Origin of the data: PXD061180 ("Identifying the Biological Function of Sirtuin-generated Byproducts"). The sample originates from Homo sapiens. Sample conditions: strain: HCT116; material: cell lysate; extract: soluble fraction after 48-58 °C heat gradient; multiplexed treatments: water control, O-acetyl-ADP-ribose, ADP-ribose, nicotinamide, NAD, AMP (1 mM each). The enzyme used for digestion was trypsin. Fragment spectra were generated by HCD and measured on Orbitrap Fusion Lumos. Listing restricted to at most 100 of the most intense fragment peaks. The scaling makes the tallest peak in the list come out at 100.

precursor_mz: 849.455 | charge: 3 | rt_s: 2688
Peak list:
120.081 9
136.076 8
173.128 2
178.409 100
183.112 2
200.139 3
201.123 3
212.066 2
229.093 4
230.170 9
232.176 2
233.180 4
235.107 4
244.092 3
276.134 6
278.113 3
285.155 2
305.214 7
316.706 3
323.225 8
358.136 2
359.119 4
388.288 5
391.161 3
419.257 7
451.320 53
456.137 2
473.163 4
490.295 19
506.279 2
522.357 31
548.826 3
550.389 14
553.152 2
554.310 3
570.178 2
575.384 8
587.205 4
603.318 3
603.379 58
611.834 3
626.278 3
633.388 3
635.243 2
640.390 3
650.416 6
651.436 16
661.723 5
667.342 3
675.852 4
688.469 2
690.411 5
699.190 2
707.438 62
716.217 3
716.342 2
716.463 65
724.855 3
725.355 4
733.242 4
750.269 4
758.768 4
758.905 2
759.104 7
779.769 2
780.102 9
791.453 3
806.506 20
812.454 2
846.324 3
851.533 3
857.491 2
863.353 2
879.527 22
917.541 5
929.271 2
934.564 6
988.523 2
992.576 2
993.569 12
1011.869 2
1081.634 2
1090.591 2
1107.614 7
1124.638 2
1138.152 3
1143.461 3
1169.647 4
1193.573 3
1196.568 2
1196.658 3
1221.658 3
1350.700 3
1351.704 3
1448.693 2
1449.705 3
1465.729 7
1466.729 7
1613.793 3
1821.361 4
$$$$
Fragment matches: 120.081 F immonium; 136.076 Y immonium; 229.093 int(NN); 244.092 int(NE); 276.134 int(FQ); 278.113 int(YN); 285.155 int(QVG); 305.214 cleaved tag; 358.136 int(NNE); 359.119 int(NED); 391.161 int(DFQ); 419.257 b1; 451.320 y1; 473.163 int(NNED); 490.295 b2; 522.357 y2; 575.384 a3; 603.379 b3; 633.388 y3-NH3; 650.416 y3; 688.469 a4; 690.411 y4-NH3; 707.438 y4; 716.463 b4; 806.506 y5; 851.533 a5; 879.527 b5; 917.541 y6-NH3; 934.564 y6; 993.569 b6; 1081.634 y7; 1090.591 b7-NH3; 1107.614 b7; 1196.658 y8; 1221.658 b8; 1350.700 b9; 1351.704 b9 13C; 1448.693 b10-NH3; 1449.705 b10-NH3 13C; 1465.729 b10; 1466.729 b10 13C
Peptide candidates:
- (tmtpro)-NAIIYNNNEDFQVGQAK(tmtpro), probability 0.99
Mods: a TMTpro tag on the N-terminus and a TMTpro tag on K17 | Molecular formula: C100[13C]14H178N26[15N]4O35 | Theoretical neutral mass: 2545.3422 Da | Matched intensity: 61% | Bond coverage: 16 of 16 | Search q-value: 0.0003 | From protein: Transketolase (TKT, P29401) | Position in protein: 477-493 | Residues the ladder does not order: none